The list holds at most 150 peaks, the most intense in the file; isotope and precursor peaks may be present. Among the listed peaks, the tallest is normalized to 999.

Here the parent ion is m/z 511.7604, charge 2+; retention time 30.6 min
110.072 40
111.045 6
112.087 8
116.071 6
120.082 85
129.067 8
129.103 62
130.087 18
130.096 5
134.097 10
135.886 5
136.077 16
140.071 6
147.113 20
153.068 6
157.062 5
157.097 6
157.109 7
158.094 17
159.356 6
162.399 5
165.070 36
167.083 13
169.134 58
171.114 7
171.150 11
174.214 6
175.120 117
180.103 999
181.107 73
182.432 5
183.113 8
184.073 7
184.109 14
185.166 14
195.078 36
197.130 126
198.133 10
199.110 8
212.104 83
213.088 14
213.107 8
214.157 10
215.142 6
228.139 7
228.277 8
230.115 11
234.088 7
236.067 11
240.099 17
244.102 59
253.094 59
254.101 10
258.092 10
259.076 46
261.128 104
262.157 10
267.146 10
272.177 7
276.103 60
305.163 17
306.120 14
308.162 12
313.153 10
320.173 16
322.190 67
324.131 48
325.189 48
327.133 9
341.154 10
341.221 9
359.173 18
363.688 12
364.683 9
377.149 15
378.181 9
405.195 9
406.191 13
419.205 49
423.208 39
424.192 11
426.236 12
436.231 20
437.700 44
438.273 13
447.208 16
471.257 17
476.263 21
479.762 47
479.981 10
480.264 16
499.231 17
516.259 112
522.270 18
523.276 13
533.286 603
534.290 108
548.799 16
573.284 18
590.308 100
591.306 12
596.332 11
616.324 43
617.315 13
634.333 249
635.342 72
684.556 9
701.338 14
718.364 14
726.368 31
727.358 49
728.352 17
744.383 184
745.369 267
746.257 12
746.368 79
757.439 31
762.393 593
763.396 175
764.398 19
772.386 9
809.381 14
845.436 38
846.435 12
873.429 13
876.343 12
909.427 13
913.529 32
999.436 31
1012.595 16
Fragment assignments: 112.09 imm(R-17); 120.08 imm(F); 157.11 y1-18; 158.09 y1-17; 171.11 int TP-28; 175.12 y1; 184.11 int PN-28; 197.13 b2-64; 198.13 b2-64 M+1; 199.11 int TP; 212.10 int PN; 213.11 int PN M+1; 230.12 int QT; 261.13 b2; 267.15 y4^2+; 276.10 int M[Oxidation]Q; 305.16 y2-17; 313.15 int TPN; 322.19 y2; 325.19 b3-64; 359.17 int PNF; 377.15 int M[Oxidation]QT; 419.21 y3-17; 426.24 b4-64; 436.23 y3; 479.76 p-64^2+; 480.26 p-64^2+ M+1; 516.26 y4-17; 533.29 y4; 534.29 y4 M+1; 616.32 y5-18; 634.33 y5; 635.34 y5 M+1; 701.34 b6; 744.38 y6-18; 745.37 y6-17; 746.37 y6-17 M+1; 762.39 y6; 763.40 y6 M+1; 764.40 y6 M+2; 845.44 y7-64; 846.44 y7-64 M+1; 909.43 y7
Matches:
1) LM[Oxidation]QTPNFR - 99%
Modified residues: oxidation on M2
Chemical formula: C44H71N13O13S
Theoretical neutral mass: 1021.5015 Da
Bond coverage: 7 of 7
Species: Homo sapiens
Neutral mass: 1021.506 Da
Stretches of unproven order: none

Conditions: Organism: Homo sapiens. Which fragmentation method? HCD.